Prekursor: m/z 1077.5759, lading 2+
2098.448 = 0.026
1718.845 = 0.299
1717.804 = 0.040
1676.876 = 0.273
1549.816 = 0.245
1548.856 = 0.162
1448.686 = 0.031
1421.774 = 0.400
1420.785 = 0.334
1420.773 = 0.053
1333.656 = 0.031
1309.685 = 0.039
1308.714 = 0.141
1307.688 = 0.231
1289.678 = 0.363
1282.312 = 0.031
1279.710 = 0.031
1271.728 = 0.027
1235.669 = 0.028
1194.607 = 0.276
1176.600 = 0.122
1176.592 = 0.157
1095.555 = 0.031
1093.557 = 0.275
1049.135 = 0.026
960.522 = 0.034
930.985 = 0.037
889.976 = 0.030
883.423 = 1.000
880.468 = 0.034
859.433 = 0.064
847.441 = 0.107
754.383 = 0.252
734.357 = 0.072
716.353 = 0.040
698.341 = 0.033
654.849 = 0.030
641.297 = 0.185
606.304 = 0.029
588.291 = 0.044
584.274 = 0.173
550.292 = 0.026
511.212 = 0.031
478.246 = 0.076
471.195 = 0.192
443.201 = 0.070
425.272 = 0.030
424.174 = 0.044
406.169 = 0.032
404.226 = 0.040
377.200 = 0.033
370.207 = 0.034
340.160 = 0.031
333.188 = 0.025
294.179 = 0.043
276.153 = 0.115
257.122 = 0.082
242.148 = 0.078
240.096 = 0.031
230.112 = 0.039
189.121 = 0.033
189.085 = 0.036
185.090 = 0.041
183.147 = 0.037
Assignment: DFAHLGLEPITLLQQTTSGL
Confidence: 99%
Mods: none
Elemental formula: C97H156N24O31
Monoisotopic mass: 2153.1368 Da
Cleavages seen: 14 of 19
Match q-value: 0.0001
Protein's organism: Homo sapiens
Peak annotations:
883.423  b8
1289.678  b12-H2O
1420.785  b13
1194.607  b11
1093.557  b10
1676.876  b15
754.383  b7
1307.688  b12
471.195  b4
641.297  b6
584.274  b5
1176.600  b11-H2O
276.153  y3
847.441  y8
257.122  internal QQ
242.148  internal LQ
478.246  y5
734.357  y7
443.201  a4
588.291  y6-H2O
716.353  y7-H2O
230.112  internal QT
930.985  b17-H2O++
189.085  internal TS
370.207  internal LQQ
960.522  y9
880.468  b16-H2O++
377.200  y4
189.121  y2
425.272  internal PITL
606.304  y6

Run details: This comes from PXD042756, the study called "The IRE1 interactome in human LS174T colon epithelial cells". Origin (species): Homo sapiens. Sample details: strain: LS174T; material: colon epithelial cell line. Proteins were digested with trypsin. Run on Q Exactive. Fragment peaks have been charge-reduced to 1+ wherever their charge could be determined.